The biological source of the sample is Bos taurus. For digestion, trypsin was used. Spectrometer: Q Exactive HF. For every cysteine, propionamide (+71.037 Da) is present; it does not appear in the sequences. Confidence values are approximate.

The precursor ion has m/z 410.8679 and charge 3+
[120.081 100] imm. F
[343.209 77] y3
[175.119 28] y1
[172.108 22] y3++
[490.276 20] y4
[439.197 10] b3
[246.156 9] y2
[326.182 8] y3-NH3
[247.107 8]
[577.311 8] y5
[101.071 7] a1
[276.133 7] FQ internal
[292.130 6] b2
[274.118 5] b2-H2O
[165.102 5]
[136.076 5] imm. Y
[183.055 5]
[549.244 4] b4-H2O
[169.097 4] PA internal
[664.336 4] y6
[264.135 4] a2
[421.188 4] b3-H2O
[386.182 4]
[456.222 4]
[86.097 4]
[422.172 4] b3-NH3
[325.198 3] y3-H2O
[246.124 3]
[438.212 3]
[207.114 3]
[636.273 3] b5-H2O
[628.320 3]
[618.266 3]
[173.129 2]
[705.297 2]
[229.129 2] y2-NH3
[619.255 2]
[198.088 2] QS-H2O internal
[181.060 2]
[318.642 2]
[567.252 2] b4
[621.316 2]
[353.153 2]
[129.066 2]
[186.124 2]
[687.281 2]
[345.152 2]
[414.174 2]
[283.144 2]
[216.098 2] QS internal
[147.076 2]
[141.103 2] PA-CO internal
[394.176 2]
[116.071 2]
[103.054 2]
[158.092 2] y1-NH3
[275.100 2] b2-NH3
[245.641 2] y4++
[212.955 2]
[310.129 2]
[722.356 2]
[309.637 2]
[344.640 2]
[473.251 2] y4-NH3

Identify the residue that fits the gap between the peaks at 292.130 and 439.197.
The gap equals 147.067 and corresponds to phenylalanine (F), which has a residue mass of 147.068.

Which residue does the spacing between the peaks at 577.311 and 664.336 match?
Peak-to-peak difference 87.025; matches serine (S), residue mass 87.032.

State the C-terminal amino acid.
That is arginine (R).

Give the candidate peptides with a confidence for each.
- QYFQSSFPAR | 99%